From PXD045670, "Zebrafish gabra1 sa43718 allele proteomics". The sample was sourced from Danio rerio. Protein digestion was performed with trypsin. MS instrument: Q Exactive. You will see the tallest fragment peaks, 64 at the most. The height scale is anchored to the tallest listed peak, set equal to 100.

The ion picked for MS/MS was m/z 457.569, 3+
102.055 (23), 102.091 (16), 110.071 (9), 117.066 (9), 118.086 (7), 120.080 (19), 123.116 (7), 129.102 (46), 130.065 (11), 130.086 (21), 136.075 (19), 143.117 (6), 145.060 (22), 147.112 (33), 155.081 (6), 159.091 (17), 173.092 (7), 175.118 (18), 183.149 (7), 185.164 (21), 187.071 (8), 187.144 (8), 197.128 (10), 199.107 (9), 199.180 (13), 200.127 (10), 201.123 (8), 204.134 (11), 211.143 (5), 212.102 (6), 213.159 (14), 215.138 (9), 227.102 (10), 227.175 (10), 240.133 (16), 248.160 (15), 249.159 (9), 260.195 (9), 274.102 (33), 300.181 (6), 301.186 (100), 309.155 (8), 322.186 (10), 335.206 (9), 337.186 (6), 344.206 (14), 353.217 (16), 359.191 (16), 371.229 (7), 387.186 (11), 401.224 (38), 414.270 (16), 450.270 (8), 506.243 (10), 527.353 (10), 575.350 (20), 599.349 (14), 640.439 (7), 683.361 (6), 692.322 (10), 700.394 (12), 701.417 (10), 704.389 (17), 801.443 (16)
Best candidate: EKIPPNWEETK, 99%
Modifications: none | Molecular formula: C62H95N15O20 | Explained intensity: 26% | Bond coverage: 5 of 10 | Taxon: Danio rerio | Order taken from the database: E1-I3, P4-N6
Annotated peaks:
a1	102.055
y1-H2O	129.102
y1-NH3	130.086
y1	147.112
imm. W	159.091
b2-H2O	240.133
y2	248.160
internal PPN	309.155
b3-H2O	353.217
y3-H2O	359.191
b3	371.229
b4-H2O	450.270
y4	506.243
y5	692.322
Further peaks fit a co-eluting peptide: SGEIIIPGK [z=2] - b2 145.060, y2 204.134, b3 274.102, y3 301.186, b4 387.186, y4 414.270, y5 527.353, y6 640.439